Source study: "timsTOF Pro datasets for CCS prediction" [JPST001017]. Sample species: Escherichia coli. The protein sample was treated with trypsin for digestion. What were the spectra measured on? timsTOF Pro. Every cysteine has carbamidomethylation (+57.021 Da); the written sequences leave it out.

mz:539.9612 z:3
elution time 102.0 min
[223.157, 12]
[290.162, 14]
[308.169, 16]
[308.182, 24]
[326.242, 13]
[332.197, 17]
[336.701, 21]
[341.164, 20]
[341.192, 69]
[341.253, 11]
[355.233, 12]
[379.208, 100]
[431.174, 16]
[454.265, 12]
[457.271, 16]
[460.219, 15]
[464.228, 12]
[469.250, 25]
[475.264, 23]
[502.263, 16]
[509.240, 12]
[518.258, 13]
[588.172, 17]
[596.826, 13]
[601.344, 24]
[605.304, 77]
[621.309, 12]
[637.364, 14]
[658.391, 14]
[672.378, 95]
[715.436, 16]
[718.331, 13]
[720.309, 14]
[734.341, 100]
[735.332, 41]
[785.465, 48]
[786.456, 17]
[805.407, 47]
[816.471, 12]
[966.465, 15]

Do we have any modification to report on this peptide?
Nope.

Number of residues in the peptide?
15 amino acid residues.

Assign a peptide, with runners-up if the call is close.
- HGLAPEEVLAFIHGK [confident, 99%]

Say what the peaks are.
290.162  b3-H2O+
308.169  b3+
332.197  internal LAF
341.192  y3+
379.208  b4+
601.344  y5+
605.304  b6+
672.378  y6+
734.341  b7+
785.465  y7+

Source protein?
Hexitol phosphatase A (hxpA, P77625), residues 32 to 46.

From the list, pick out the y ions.
y3, y5, y6 and y7.

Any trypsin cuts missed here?
None.

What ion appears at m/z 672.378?
mz=672.378; ion=y6+; description=the last 6 residues (AFIHGK), charge 1+